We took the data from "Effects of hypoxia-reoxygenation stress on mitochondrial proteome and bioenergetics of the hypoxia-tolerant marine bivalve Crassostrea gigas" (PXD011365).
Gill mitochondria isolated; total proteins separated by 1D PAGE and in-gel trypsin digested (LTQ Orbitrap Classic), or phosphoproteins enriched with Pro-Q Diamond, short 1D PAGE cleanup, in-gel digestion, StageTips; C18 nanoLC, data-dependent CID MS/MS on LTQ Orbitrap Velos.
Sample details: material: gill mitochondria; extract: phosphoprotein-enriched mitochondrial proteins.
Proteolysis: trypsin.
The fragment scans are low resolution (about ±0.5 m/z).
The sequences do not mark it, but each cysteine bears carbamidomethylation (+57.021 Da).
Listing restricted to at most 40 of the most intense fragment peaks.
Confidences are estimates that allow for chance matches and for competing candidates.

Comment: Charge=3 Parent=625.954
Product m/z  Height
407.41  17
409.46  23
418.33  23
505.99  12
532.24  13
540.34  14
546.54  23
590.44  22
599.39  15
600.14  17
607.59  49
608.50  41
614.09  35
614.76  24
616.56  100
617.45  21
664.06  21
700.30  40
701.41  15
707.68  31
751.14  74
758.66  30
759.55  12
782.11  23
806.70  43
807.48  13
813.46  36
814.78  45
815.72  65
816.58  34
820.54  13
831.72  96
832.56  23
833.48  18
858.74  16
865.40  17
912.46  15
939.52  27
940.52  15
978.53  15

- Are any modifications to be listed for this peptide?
  None to report.

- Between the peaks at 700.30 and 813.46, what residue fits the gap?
  The difference is 113.16, which corresponds to leucine or isoleucine (L/I), residue mass 113.08.

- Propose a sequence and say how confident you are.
  #1 CSQSSISDVVICMPHR: firm, 99%

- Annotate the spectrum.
  407.41 -> y6(2+); 409.46 -> y3; 532.24 -> b5-H2O or b10(2+); 540.34 -> y4; 607.59 -> y10(2+); 664.06 -> y11(2+); 700.30 -> y5; 701.41 -> y5 isotope; 707.68 -> y12(2+); 751.14 -> y13(2+); 813.46 -> y6; 814.78 -> y14(2+); 858.74 -> y15(2+); 865.40 -> b8; 912.46 -> y7

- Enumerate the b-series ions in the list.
  b8.

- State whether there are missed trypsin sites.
  None present.